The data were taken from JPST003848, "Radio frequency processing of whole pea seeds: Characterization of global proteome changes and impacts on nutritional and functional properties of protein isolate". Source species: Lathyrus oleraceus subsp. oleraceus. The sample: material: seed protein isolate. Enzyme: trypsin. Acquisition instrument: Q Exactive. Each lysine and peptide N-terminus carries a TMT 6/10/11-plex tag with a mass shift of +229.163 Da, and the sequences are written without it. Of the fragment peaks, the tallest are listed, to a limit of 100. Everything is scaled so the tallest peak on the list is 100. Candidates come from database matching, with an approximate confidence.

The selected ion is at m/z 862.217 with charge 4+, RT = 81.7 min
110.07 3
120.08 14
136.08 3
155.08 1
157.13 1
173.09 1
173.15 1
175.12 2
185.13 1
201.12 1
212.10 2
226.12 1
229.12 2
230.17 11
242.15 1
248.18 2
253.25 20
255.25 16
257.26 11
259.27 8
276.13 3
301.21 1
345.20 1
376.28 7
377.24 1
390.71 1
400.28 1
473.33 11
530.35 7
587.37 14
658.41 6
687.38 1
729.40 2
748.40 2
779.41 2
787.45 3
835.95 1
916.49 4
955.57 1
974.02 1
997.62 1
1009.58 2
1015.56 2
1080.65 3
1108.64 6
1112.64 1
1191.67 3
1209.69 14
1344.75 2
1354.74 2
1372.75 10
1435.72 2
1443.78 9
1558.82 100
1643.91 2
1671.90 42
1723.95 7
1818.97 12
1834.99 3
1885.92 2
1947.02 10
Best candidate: DKYSGVTYADLFQLAGATAVEEAGGPK 99%
Chemical formula: C147[13C]12H248N33[15N]3O48
Theoretical neutral mass: 3444.8385 Da
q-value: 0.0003
Order not fixed by the main ion series: K2-G5, L14-A19
Peak assignments: 1558.82 (b(10)+), 1671.90 (b(11)+), 587.37 (y(4)+), 1209.69 (b(7)+), 120.08 (Imm-F), 1818.97 (b(12)+), 230.17 (whole tag), 473.33 (y(2)+), 1947.02 (b(13)+), 1372.75 (b(8)+), 1443.78 (b(9)+), 530.35 (y(3)+), 376.28 (y(1)+), 1108.64 (b(6)+), 658.41 (y(5)+), 916.49 (y(7)+), 136.08 (Imm-Y), 276.13 (int. FQ), 787.45 (y(6)+), 1191.67 (b(7)-H2O+), 1015.56 (y(8)+), 1344.75 (a(8)+), 212.10 (int. GGP), 1643.91 (a(11)+), 1354.74 (b(8)-H2O+), 1009.58 (b(5)+), 229.12 (int. DL), 155.08 (int. GP), 242.15 (int. QL), 157.13 (int. LA-CO), 345.20 (b(1)+), 974.02 (b(13)++), 201.12 (int. VT), 173.09 (int. AT), 185.13 (int. LA)